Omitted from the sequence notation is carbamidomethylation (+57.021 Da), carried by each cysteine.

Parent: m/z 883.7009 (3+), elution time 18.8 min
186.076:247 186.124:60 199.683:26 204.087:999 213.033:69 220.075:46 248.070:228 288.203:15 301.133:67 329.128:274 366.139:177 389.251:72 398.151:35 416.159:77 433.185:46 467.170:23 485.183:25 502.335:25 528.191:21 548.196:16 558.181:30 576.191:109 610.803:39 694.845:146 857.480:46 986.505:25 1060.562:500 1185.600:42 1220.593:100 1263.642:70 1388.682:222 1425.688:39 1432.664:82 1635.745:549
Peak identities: 186.076: HexNAc-H2O oxonium, 186.124: y3-H2O++, 204.087: HexNAc oxonium, 220.075: a2+, 248.070: b2+, 288.203: y2+, 329.128: int CPA, 366.139: HexHexNAc oxonium, 389.251: y3+, 398.151: b4-H2O+, 416.159: b4+, 502.335: y4+, 528.191: Hex2HexNAc oxonium, 548.196: a5+, 558.181: b5-H2O+, 576.191: b5+, 857.480: y8+, 1185.600: y11+, 1432.664: Y0+, 1635.745: Y1+
Candidate peptides:
- SCPACPGSN(+1216.42)ITIR - highly likely, 90%
Modified residues: an N-glycan of composition HexNAc2Hex5 on N9; Elemental formula: C103H173N21O55S2; Calculated mass: 2648.0827 Da; Intensity explained: 69%; Bonds covered: 6 of 12; Taxon: Homo sapiens; Residues the ladder does not order: S1-C2, P3-A4, P6-N9, I12-R13

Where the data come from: The analysed material came from Homo sapiens. Neutrophils in RPMI with 2% AB serum stimulated 4 h; NETs released by micrococcal nuclease, captured on Strataclean beads, on-bead trypsin digestion; nanoLC C18 1 h gradient, Q Exactive HF positive DDA top-10 HCD, label-free quantification. Recorded for this sample: material: neutrophil extracellular trap proteins (nuclease-released); treatment: PMA (phorbol 12-myristate 13-acetate); dose: 50 nM; time: 4 h stimulation; medium: RPMI 1640 with 2% human AB serum. Protein digestion was performed with trypsin.